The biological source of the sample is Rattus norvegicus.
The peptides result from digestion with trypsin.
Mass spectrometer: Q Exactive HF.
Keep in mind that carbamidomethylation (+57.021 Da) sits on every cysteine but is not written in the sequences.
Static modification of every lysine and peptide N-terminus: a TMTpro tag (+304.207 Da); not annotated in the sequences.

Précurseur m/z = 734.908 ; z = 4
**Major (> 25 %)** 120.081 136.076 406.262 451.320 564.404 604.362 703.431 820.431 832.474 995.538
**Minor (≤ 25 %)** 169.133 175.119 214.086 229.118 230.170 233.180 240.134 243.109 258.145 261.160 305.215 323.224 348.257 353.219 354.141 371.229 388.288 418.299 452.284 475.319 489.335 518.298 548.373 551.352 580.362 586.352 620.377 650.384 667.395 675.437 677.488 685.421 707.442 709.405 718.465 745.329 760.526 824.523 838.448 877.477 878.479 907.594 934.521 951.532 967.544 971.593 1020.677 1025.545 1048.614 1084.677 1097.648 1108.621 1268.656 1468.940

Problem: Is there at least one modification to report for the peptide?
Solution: Yes, it carries oxidation on M16.

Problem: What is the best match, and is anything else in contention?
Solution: TPTVEYICTQQNILFM(+15.99)LLK
ID confidence: 0.99
Not ruled out: none in contention

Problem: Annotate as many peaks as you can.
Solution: 120.081 -> imm(F), 136.076 -> imm(Y), 229.118 -> internal-VE, 243.109 -> internal-QN, 261.160 -> internal-LF, 305.215 -> intact tag, 406.262 -> b1, 451.320 -> y1, 475.319 -> a2, 564.404 -> y2, 586.352 -> b3-H2O, 604.362 -> b3, 675.437 -> a4, 677.488 -> y3, 685.421 -> b4-H2O, 703.431 -> b4, 760.526 -> y4-CH4SO, 824.523 -> y4, 832.474 -> b5, 907.594 -> y5-CH4SO, 967.544 -> a6, 971.593 -> y5, 995.538 -> b6, 1020.677 -> y6-CH4SO, 1084.677 -> y6, 1108.621 -> b7, 1268.656 -> b8